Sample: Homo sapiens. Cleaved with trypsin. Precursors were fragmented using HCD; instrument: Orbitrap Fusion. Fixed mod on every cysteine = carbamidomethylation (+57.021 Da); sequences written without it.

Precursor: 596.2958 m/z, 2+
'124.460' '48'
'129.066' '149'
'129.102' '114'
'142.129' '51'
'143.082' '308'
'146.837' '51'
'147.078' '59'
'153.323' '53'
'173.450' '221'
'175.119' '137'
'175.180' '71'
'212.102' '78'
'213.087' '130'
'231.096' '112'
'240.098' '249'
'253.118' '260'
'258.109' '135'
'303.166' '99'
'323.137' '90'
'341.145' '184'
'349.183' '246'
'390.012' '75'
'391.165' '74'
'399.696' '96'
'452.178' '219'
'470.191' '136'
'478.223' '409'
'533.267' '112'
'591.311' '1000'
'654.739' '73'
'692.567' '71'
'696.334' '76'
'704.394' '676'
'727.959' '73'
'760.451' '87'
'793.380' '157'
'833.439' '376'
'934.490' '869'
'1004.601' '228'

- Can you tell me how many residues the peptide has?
  10 residues long.

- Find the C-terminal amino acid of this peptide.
  Arginine (R).

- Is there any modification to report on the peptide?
  Nope.

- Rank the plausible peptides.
  1. EQTEILESSR, confident, 99%

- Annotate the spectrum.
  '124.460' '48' unassigned
'129.066' '149' unassigned
'129.102' '114' unassigned
'142.129' '51' unassigned
'143.082' '308' unassigned
'146.837' '51' unassigned
'147.078' '59' unassigned
'153.323' '53' unassigned
'173.450' '221' unassigned
'175.119' '137' y1
'175.180' '71' unassigned
'212.102' '78' unassigned
'213.087' '130' TE-H2O internal
'231.096' '112' TE internal
'240.098' '249' b2-H2O
'253.118' '260' unassigned
'258.109' '135' b2
'303.166' '99' unassigned
'323.137' '90' unassigned
'341.145' '184' b3-H2O
'349.183' '246' y3
'390.012' '75' unassigned
'391.165' '74' unassigned
'399.696' '96' unassigned
'452.178' '219' unassigned
'470.191' '136' b4-H2O
'478.223' '409' y4
'533.267' '112' unassigned
'591.311' '1000' y5
'654.739' '73' unassigned
'692.567' '71' unassigned
'696.334' '76' unassigned
'704.394' '676' y6
'727.959' '73' unassigned
'760.451' '87' unassigned
'793.380' '157' unassigned
'833.439' '376' y7
'934.490' '869' y8
'1004.601' '228' unassigned

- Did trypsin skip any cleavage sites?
  Missed cleavages: none.

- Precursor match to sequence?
  The mass error is -0.7 ppm, as the calculated m/z is 596.2962.